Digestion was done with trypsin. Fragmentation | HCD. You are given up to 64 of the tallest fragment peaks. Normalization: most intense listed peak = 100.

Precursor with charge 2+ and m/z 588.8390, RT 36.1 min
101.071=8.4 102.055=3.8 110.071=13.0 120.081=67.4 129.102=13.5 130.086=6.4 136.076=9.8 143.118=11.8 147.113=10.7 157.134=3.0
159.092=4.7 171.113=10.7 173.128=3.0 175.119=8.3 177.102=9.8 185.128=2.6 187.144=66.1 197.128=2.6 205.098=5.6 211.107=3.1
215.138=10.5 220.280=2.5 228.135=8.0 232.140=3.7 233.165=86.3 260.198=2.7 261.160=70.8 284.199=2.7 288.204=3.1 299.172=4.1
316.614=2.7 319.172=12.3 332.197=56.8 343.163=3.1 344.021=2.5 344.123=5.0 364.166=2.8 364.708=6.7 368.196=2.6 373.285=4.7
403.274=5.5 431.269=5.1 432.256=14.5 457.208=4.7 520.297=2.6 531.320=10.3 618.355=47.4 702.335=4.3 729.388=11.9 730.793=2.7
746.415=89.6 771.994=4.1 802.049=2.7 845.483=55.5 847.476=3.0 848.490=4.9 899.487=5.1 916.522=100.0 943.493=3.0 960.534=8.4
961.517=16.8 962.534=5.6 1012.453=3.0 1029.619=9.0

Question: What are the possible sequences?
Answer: FLAVQSVISGR
Posterior probability: 0.99

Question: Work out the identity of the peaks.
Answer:
  175.119 y1
  232.140 y2
  319.172 y3
  432.256 y4
  531.320 y5
  618.355 y6
  746.415 y7
  845.483 y8
  916.522 y9
  261.160 b2
  332.197 b3
  431.269 b4
  729.388 y7-NH3
  364.708 y7-H2O²⁺
  899.487 y9-NH3
  233.165 a2
  143.118 int(AV-CO)
  157.134 int(LA-CO)
  171.113 int(AV)
  185.128 int(LA)
  228.135 int(VQ)
  284.199 int(LAV)
  299.172 int(AVQ)
  101.071 imm. Q
  120.081 imm. F

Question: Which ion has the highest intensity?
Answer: The peak at m/z 916.522 belongs to y9, i.e. the last 9 residues (AVQSVISGR), charge 1+.

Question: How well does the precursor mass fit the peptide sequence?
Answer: The error is -2.4 ppm relative to the theoretical m/z of 588.8404.